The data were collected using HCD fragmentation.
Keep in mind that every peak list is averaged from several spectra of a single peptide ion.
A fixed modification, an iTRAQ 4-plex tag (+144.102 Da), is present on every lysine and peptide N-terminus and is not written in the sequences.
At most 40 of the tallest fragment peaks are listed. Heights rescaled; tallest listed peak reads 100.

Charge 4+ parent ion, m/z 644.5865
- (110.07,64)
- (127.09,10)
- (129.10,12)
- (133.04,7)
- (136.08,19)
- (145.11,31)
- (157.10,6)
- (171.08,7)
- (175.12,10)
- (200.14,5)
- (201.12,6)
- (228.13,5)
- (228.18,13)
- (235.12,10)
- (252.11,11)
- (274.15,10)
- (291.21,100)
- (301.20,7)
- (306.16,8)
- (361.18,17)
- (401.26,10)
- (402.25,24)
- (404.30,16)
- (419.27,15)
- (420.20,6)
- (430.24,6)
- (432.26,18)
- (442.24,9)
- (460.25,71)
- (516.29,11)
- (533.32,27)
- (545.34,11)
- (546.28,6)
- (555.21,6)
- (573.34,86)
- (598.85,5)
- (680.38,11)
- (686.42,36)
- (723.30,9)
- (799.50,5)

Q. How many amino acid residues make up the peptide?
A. Length: 21 residues.

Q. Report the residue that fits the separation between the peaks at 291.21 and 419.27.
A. gap=128.06; residue=glutamine (Q); residue mass=128.06

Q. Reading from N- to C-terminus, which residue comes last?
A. Lysine, i.e. K.

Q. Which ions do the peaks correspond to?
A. 291.21 y1 +K; 419.27 y2 +Q; 533.32 y3 +N; 680.38 y4 +F; 274.15 b1 +E; 361.18 b2 +S; 460.25 b3 +V; 573.34 b4 +L; 686.42 b5 +L; 799.50 b6 +L; 401.26 y2-H2O; 402.25 y2-NH3; 516.29 y3-NH3; 442.24 b3-H2O; 432.26 a3; 545.34 a4; 201.12 int(LS); 252.11 int(HN); 306.16 int(PAH); 420.20 int(PAHN); 110.07 imm. H; 145.11 whole tag

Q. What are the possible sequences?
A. ESVLLLSTDPAHNTSDAFNQK
Confidence: almost certain, 99%

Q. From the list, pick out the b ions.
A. b1, b2, b3, b4, b5 and b6.

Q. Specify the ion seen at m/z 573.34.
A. m/z 573.34 is due to b4, that is, the first 4 residues (ESVL), charge 1+.

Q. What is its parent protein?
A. ATPase ASNA1 homolog (PFD0725c, Q8I1T8), residues 67 to 87.

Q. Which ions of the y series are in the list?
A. y1, y2, y3 and y4.